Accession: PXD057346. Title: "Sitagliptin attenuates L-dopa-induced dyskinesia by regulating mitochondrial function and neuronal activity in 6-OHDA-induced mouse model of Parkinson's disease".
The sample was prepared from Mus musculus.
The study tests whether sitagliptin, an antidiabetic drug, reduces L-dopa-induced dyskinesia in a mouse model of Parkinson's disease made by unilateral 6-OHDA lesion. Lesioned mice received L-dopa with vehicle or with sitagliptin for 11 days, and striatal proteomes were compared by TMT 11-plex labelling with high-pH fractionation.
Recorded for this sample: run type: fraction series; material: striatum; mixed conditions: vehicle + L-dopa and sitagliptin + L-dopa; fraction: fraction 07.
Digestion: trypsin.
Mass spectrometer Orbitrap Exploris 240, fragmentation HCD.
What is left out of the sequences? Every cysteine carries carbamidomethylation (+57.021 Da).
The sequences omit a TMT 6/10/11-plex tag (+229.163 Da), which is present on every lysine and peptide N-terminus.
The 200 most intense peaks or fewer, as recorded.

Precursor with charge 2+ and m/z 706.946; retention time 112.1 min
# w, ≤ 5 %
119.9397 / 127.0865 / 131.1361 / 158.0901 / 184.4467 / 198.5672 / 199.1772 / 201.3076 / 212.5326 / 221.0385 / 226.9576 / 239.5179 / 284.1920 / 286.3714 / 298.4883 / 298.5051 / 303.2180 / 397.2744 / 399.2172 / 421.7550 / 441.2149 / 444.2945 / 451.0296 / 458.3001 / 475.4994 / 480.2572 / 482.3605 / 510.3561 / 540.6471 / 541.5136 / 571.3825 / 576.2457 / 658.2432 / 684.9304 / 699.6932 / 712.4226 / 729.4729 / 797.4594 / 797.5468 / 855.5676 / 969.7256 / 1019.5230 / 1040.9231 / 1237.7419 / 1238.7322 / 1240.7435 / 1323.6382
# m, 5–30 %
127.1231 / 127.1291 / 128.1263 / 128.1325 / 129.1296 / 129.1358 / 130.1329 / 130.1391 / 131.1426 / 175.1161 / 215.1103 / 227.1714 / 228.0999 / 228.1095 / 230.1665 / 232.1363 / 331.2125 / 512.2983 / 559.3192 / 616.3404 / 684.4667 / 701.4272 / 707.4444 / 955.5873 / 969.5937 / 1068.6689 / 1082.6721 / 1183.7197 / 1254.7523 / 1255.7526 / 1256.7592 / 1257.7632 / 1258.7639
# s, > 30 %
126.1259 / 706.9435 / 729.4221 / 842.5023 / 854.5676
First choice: TIDGILLLIGR, probability 0.99
PTMs: only the fixed ones; Bonds covered: 10 of 10; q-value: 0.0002; Species: Mus musculus; Precursor neutral mass: 1411.877 Da
Annotated peaks:
| m/z | ion |
|---|---|
| 706.9435 | precursor^2+ |
| 854.5676 | y8 |
| 729.4221 | b5 |
| 842.5023 | b6 |
| 126.1259 | reporter ion |
| 955.5873 | b7 |
| 559.3192 | b3 |
| 128.1325 | reporter ion |
| 131.1426 | reporter ion |
| 129.1296 | reporter ion |
| 127.1291 | reporter ion |
| 331.2125 | b1 |
| 969.5937 | y9 |
| 128.1263 | reporter ion |
| 130.1329 | reporter ion |
| 616.3404 | b4 |
| 230.1665 | intact tag |
| 127.1231 | reporter ion |
| 175.1161 | y1 |
| 1082.6721 | y10 |
| 701.4272 | a5 |
| 129.1358 | reporter ion |
| 130.1391 | reporter ion |
| 707.4444 | precursor^2+ isotope |
| 215.1103 | y2-17 |
| 232.1363 | y2 |
| 1068.6689 | b8 |
| 227.1714 | int IL |
| 684.4667 | y6 |
| 158.0901 | y1-17 |
| 397.2744 | int GILL |
| 797.5468 | y7 |
| 303.2180 | a1 |
| 199.1772 | int IL-28 |
| 131.1361 | reporter ion |
| 399.2172 | int IDGI |
| 444.2945 | b2 |
| 855.5676 | y8 isotope |
| 458.3001 | y4 |
| 284.1920 | int GIL |
| 571.3825 | y5 |